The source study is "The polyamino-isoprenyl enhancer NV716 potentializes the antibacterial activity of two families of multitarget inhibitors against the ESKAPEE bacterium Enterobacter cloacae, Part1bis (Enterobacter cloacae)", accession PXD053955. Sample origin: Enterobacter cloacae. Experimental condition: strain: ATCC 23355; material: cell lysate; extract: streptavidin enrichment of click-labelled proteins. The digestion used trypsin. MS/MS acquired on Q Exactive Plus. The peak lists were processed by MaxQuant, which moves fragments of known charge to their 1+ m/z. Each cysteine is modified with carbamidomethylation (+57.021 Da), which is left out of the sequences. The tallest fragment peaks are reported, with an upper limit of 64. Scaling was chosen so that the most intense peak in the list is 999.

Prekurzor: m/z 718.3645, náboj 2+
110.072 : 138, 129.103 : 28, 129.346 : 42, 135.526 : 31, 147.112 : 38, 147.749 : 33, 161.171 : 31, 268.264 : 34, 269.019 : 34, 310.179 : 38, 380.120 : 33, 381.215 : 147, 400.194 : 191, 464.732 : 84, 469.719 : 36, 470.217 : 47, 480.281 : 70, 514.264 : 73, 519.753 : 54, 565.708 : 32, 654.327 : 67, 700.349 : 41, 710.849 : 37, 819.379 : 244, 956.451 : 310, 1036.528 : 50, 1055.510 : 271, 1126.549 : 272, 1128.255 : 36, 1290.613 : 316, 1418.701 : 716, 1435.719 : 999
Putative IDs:
1. QRDPQGHHVAYK (prob. 99%)
Modified residues: none
Error: +2.0 ppm
Matched intensity: 73%
Backbone bonds with an ion: 7 of 11
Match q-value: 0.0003
Order not shown by the fragments: R2-D3, P4-H7
Matched peaks: precursor (1435.719); y11-NH3 (1290.613); b8 (956.451); b10 (1126.549); b9 (1055.510); b7 (819.379); b3 (400.194); y3 (381.215); H immonium (110.072); y4 (480.281); y11^2 (654.327); b9-NH3^2 (519.753); y9 (1036.528); b8-NH3^2 (470.217); y1 (147.112); y2 (310.179); b8-H2O^2 (469.719); y1-H2O (129.103)